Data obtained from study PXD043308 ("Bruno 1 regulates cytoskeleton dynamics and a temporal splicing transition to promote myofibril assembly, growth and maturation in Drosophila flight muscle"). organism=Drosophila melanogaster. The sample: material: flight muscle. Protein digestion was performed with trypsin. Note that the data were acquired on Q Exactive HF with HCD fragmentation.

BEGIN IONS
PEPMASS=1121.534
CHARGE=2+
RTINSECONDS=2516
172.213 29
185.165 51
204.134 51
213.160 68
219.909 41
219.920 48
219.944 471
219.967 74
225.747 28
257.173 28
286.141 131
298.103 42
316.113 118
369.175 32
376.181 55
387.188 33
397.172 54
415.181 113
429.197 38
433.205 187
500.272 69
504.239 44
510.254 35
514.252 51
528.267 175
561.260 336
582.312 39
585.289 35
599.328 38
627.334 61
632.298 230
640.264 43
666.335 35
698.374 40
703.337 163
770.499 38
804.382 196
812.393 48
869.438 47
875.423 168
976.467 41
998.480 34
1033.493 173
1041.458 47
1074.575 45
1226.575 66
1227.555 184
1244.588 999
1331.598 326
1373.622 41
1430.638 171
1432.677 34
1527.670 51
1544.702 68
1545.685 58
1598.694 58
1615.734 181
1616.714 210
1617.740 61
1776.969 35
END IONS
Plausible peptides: {"VIEGEVANGEPNGTATAAGAGGDGK": "99%"}
Share of listed intensity explained: 69%
Bond coverage: 18 of 24
Protein: Isoform C of Arginine kinase 1 (Argk1, P48610-4)
Protein's organism: Drosophila melanogaster
Neutral mass: 2241.053 Da
Ion assignments: 185.165: a(2), 204.134: y(2), 213.160: b(2), 286.141: GEV internal, 298.103: EGE-H2O internal, 316.113: EGE internal, 376.181: y(4), 415.181: EGEV internal, 429.197: IEGE internal, 433.205: y(5), 500.272: a(5), 504.239: y(6), 510.254: b(5)-H2O, 528.267: b(5), 561.260: y(7), 627.334: b(6), 632.298: y(8), 698.374: b(7), 703.337: y(9), 804.382: y(10), 869.438: b(9), 875.423: y(11), 976.467: y(12), 998.480: b(10), 1033.493: y(13), 1226.575: y(15)-H2O, 1227.555: y(15)-NH3, 1244.588: y(15), 1373.622: y(16), 1430.638: y(17), 1527.670: y(18)-NH3, 1544.702: y(18), 1598.694: y(19)-NH3, 1615.734: y(19)